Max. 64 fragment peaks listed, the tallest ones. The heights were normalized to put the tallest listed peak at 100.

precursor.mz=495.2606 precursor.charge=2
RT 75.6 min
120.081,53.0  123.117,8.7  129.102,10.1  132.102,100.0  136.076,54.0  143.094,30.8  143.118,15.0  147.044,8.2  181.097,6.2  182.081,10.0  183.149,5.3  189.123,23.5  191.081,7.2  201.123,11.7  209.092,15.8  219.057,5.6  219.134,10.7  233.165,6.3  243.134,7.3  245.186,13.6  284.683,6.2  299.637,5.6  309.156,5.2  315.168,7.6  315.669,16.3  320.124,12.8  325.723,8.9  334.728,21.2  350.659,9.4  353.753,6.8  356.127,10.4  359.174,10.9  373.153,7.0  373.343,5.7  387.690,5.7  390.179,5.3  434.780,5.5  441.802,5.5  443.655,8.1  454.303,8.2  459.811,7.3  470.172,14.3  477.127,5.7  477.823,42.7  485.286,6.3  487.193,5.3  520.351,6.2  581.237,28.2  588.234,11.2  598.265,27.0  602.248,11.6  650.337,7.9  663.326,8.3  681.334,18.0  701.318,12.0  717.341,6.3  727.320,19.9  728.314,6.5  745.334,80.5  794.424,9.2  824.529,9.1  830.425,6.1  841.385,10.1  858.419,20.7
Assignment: [Gln->pyro-Glu]-QPM[Oxidation]NKFLL (0.99)
Modifications: cyclisation to pyroglutamate on the N-terminus and oxidation on M3; Chemical formula: C46H72N10O12S; Error: +1.5 ppm; Matched intensity: 49%; Bonds covered: 6 of 7; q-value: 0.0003; Source protein: Mitogen-activated protein kinase kinase kinase kinase 1 (MAP4K1, Q92918); Position in protein: 638-645; Species: Homo sapiens; Observed mass: 988.507 Da; Stretches of unproven order: Q1-P2
Interpreted peaks: 132.10 is y1, 745.33 is b6, 120.08 is immonium F, 581.24 is b5-17, 598.27 is b5, 858.42 is b7, 727.32 is b6-18, 681.33 is b6-64, 209.09 is b2, 470.17 is b4, 245.19 is y2, 356.13 is b3, 841.39 is b7-17, 794.42 is b7-64, 191.08 is b2-18, 728.31 is b6-17, 717.34 is a6, 181.10 is a2, 520.35 is y4, 830.43 is a7, 299.64 is b5^2, 390.18 is int(M[Oxidation]NK)

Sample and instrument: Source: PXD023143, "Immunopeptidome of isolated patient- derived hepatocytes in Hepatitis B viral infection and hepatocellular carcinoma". The analysed material came from Homo sapiens. Sample conditions: extract: HLA-I bound peptides (immunoprecipitation). The samples were not digested with a protease. Mass spectrometer Orbitrap Fusion Lumos, fragmentation HCD.